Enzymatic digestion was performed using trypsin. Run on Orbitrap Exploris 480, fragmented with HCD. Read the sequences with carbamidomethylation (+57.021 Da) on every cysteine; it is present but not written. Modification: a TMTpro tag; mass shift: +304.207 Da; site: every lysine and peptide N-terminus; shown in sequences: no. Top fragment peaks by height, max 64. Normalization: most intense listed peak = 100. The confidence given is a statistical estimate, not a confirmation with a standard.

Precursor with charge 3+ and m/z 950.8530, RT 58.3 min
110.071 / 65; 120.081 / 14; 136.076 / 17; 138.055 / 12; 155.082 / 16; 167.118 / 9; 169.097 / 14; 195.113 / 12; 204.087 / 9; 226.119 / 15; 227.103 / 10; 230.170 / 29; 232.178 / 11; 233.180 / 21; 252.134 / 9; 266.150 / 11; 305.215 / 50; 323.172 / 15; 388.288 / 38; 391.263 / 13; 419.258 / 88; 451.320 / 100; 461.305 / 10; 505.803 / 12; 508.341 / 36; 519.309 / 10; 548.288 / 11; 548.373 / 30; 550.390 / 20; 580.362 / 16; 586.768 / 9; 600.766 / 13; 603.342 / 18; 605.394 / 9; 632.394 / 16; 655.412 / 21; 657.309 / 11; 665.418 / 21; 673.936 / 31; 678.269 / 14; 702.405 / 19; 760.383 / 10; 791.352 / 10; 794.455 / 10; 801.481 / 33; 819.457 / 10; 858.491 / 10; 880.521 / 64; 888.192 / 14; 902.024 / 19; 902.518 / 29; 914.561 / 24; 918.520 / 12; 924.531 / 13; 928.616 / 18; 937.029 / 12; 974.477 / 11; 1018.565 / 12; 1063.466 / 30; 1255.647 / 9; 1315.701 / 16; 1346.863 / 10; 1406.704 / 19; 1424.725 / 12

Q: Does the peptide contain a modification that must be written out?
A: Modified: yes (phosphorylation on S12).

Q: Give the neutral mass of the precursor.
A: The value is 2849.537 Da, the product of (m/z − 1.00728) and 3.

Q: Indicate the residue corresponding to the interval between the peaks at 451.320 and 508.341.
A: The observed gap, 57.021, agrees with the residue mass of glycine (G), 57.021.

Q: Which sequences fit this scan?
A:
1. NPSVVIKPEACS[+79.9663]PQFGK | 99%

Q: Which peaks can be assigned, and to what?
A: [(120.08, "F immonium"), (226.12, "PQ internal"), (227.10, "PE internal"), (305.22, "whole tag"), (391.26, "a1"), (419.26, "b1"), (451.32, "y1"), (508.34, "y2"), (603.34, "b3"), (655.41, "y3"), (665.42, "b7-NH3^2"), (673.94, "b7^2"), (702.41, "b4"), (801.48, "b5"), (880.52, "y5"), (902.52, "b11^2"), (914.56, "b6"), (928.62, "PSVVIK internal"), (937.03, "b12-H3PO4^2"), (1346.86, "b7"), (1406.70, "y10-H3PO4")]

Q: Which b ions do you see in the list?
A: b1, b3, b4, b5, b6, b7 and b11.